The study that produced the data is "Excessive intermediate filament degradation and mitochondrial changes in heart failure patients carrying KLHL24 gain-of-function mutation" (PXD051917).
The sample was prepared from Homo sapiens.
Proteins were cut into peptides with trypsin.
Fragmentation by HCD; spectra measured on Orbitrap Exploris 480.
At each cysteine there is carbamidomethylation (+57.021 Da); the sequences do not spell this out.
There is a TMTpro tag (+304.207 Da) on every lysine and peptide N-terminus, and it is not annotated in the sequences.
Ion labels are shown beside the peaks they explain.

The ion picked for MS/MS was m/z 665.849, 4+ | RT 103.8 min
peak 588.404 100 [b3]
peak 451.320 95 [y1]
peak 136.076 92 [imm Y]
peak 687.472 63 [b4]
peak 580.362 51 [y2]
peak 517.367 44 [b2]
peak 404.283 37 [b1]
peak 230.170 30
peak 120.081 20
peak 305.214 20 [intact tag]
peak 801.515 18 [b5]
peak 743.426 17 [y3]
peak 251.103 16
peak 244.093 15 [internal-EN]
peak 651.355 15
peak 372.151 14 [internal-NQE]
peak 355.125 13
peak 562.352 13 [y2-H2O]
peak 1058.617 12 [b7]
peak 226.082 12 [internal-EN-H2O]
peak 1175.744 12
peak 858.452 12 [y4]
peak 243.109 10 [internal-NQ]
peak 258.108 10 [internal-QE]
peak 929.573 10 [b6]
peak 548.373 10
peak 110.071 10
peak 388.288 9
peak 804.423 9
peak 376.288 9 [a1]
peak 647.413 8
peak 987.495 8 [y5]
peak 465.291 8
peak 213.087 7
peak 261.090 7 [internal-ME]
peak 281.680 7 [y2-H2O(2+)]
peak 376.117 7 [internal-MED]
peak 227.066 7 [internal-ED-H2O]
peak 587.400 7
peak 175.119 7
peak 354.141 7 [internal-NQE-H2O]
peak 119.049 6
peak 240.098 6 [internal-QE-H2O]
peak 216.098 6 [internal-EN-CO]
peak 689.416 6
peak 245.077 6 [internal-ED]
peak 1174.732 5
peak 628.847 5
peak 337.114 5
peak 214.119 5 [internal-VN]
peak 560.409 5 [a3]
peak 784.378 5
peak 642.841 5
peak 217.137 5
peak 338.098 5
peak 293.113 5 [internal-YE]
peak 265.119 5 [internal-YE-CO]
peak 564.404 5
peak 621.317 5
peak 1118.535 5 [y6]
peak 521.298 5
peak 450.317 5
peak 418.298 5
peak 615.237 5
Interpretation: VLAVNQENEQLMEDYEK
Conf.: 0.99
Other possibilities: none
Theoretical neutral mass: 2659.3660 Da
Matched intensity: 74%
Cleavages seen: 13 of 16
Precursor neutral mass: 2659.367 Da
Order taken from the database: N8-L11